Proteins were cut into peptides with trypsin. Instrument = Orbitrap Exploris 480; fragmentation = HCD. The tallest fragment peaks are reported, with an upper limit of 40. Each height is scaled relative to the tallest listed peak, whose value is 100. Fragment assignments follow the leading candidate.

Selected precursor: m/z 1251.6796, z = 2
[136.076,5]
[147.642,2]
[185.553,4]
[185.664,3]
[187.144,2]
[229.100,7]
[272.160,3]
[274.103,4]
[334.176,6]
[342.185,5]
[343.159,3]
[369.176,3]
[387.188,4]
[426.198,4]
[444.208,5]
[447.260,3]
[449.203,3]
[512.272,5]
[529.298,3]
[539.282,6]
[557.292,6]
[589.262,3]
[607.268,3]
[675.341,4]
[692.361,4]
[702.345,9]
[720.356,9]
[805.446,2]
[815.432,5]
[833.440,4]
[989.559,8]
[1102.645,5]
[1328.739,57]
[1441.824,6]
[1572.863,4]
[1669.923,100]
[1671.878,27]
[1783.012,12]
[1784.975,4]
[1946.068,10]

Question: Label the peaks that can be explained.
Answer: 136.076 is imm(Y); 229.100 is internal PM; 272.160 is internal TIG; 274.103 is b3; 334.176 is internal GIY; 342.185 is internal LPM; 369.176 is b4-H2O; 387.188 is b4; 426.198 is b5-H2O; 444.208 is b5; 447.260 is internal IGIY; 529.298 is a6; 539.282 is b6-H2O; 557.292 is b6; 692.361 is a7; 702.345 is b7-H2O; 720.356 is b7; 805.446 is a8; 815.432 is b8-H2O; 833.440 is b8; 989.559 is y9; 1102.645 is y10; 1328.739 is y12; 1441.824 is y13; 1572.863 is y14; 1669.923 is y15; 1783.012 is y16; 1946.068 is y17

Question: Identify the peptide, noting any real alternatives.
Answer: GDTIGIYLPMIPELPIFMLAAAR (very high, 99%)

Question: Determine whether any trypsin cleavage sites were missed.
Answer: Count: 0.